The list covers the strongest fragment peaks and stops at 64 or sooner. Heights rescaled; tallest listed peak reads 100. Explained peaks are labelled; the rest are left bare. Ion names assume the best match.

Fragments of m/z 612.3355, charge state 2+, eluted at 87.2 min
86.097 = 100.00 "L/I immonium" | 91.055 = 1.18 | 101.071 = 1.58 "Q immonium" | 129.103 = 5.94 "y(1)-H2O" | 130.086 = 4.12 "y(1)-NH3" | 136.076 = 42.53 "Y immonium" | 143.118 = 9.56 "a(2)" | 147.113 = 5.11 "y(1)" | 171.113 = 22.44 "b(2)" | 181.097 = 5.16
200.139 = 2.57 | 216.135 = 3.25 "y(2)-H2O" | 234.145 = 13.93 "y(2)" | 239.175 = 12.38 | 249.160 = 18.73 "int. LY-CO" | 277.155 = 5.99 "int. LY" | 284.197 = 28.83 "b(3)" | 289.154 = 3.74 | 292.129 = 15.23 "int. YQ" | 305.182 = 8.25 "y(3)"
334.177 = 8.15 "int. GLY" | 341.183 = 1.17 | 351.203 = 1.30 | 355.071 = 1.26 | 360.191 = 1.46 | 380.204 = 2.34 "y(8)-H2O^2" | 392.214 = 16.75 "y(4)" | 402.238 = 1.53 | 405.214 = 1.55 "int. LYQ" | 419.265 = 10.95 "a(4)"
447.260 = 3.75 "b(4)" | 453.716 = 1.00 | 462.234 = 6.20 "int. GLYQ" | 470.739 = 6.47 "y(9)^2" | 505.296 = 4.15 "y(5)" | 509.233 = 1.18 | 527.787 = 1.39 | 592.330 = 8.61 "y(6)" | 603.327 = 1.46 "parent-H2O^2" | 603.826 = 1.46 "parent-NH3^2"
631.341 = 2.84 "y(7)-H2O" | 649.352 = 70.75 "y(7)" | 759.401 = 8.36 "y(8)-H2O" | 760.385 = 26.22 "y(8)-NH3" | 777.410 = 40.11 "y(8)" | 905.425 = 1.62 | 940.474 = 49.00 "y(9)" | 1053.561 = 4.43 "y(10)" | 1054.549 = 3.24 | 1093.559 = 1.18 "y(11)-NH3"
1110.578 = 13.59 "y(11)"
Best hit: IGLYQGSLSASK (very high)
Chemical formula: C54H90N14O18 | Calculated mass: 1222.6558 Da | Error: +0.6 ppm | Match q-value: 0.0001 | Order taken from the database: none

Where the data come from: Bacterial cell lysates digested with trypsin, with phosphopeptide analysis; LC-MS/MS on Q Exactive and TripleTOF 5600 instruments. Conditions of this sample: organism: Helicobacter pylori. The digestion used trypsin.